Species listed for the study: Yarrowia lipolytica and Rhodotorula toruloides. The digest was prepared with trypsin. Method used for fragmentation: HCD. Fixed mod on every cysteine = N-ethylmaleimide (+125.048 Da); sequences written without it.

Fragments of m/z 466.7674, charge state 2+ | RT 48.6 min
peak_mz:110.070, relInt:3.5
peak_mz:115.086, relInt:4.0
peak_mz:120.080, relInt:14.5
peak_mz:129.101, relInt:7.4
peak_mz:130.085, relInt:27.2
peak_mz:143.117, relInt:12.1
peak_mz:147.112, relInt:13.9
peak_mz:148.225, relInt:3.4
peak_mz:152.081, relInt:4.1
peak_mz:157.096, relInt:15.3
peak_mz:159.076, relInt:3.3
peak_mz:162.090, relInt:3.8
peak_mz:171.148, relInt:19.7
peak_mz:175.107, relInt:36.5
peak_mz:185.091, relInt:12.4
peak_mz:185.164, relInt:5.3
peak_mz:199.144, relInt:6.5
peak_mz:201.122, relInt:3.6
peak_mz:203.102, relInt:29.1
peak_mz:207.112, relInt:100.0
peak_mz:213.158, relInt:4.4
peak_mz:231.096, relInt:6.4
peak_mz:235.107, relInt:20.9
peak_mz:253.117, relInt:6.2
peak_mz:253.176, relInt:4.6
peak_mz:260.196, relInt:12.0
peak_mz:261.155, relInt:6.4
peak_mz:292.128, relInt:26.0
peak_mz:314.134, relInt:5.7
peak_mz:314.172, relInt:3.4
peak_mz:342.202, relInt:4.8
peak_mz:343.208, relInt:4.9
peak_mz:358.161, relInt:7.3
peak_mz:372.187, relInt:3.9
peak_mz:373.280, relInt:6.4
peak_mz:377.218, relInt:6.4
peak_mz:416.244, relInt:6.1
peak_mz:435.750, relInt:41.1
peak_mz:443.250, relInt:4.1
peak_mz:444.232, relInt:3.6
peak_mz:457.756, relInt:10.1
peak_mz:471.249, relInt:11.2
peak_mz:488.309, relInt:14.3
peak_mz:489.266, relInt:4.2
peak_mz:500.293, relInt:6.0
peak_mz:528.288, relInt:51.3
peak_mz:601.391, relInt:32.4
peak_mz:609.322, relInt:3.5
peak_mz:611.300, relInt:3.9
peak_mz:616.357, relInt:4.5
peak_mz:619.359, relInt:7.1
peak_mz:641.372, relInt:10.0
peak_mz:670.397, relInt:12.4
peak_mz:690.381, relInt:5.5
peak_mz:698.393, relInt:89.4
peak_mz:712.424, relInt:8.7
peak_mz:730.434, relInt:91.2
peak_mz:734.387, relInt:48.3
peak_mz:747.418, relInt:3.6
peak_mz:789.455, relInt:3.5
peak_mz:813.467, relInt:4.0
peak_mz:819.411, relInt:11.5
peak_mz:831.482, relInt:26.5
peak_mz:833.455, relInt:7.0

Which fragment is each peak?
{"129.101": "y1-H2O", "130.085": "y1-NH3", "147.112": "y1", "175.107": "a2", "185.091": "b2-H2O", "203.102": "b2", "260.196": "y2", "314.134": "b3-H2O", "342.202": "internal IDI", "358.161": "internal EID", "373.280": "y3", "416.244": "y7²⁺", "488.309": "y4", "601.391": "y5", "712.424": "y6-H2O", "730.434": "y6", "813.467": "y7-H2O", "831.482": "y7"}

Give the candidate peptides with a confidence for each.
* TTEIDIIK: very strong

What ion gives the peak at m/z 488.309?
The peak at m/z 488.309 is y4: the last 4 residues (DIIK), charge 1+.